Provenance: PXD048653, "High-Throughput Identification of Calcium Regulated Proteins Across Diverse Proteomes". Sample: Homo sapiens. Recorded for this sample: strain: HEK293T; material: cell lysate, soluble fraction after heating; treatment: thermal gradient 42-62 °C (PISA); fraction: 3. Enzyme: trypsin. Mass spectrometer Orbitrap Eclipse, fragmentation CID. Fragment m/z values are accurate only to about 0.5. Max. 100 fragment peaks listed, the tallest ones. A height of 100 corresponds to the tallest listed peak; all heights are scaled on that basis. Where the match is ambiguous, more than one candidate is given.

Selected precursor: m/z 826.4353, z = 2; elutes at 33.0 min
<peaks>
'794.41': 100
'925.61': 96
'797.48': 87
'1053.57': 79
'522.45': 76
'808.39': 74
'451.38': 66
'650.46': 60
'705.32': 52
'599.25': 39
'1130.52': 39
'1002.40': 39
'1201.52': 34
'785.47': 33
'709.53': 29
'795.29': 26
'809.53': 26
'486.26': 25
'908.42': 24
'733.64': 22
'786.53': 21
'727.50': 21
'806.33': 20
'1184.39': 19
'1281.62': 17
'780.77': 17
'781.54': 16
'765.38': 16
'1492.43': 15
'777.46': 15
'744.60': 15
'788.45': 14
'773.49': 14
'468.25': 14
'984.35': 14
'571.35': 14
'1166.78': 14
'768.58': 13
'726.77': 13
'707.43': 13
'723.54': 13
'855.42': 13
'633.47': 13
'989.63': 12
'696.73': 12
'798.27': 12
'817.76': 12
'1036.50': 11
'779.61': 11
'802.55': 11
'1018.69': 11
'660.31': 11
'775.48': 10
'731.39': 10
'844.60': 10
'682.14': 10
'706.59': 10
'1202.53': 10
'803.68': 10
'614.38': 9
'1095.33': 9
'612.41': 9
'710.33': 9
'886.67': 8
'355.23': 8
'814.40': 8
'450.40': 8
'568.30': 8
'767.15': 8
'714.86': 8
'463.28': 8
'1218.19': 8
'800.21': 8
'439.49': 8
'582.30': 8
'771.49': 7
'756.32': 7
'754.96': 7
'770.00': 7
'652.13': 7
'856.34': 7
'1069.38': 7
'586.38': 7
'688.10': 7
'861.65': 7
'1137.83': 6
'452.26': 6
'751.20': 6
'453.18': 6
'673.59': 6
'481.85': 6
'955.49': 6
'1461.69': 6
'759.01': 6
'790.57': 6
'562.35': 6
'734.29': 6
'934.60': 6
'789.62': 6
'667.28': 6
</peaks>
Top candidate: LEQDLQQM[Oxidation]QAK[TMTpro]
ID confidence: 0.99
Modifications: oxidation on M8 and a TMTpro tag on K11 | Theoretical neutral mass: 1650.8572 Da | Precursor mass error: -0.7 ppm | Intensity explained: 50% | Cleavages seen: 10 of 10 | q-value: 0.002 | Source protein: Nucleoprotein TPR (TPR, P12270) | Residues the ladder does not order: none
What each peak is: y1 451.38 | y1 isotope 452.26 | y5++ 463.28 | b4-H2O 468.25 | b4 486.26 | y2 522.45 | b5-NH3 582.30 | b5 599.25 | y3-NH3 633.47 | y3 650.46 | y9++ 705.32 | b6-H2O 709.53 | b6 727.50 | y10++ 770.00 | y4 797.48 | parent-H2O++ 817.76 | b7 855.42 | b7 isotope 856.34 | y5-NH3 908.42 | y5 925.61 | b8-H2O 984.35 | b8 1002.40 | y6-NH3 1036.50 | y6 1053.57 | b9 1130.52 | y7 1166.78 | b10 1201.52 | b10 isotope 1202.53 | y8 1281.62